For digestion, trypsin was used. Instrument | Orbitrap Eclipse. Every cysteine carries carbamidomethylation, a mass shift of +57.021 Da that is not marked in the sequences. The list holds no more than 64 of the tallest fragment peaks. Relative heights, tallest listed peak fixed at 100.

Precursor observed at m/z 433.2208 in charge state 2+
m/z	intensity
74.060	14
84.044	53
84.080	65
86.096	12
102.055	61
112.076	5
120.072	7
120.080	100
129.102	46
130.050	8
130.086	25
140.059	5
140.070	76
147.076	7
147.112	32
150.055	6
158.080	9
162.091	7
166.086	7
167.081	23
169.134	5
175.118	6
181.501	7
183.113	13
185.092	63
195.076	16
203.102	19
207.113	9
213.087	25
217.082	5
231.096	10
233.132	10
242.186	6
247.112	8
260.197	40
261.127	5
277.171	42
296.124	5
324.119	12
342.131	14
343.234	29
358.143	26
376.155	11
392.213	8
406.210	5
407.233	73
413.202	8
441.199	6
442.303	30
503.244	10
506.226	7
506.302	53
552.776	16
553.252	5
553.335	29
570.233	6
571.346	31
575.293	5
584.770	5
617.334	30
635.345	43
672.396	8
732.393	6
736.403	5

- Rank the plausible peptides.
  #1 ETEVM(+15.99)LK (confident)

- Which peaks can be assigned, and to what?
  y1 (147.112), y2 (260.197), y3 (407.233), y4 (506.302), y5 (635.345), b2 (231.096), y1-H2O (129.102), y1-NH3 (130.086), y2-H2O (242.186), y3-CH4SO (343.234), y4-CH4SO (442.303), y5-CH4SO (571.346), y5-H2O (617.334), y6-CH4SO (672.396), b2-H2O (213.087), b3-H2O (342.131), b4-H2O (441.199), a1 (102.055), a2 (203.102), internal EVM(+15.99)-H2O (358.143), internal EVM(+15.99) (376.155), imm T (74.060), imm E-H2O (84.044), imm K-NH3 (84.080), imm L/I (86.096)

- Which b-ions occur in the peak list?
  b2.

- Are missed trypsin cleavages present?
  The peptide contains none.

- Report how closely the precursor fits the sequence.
  The theoretical m/z is 433.2204, which gives an error of +0.9 ppm.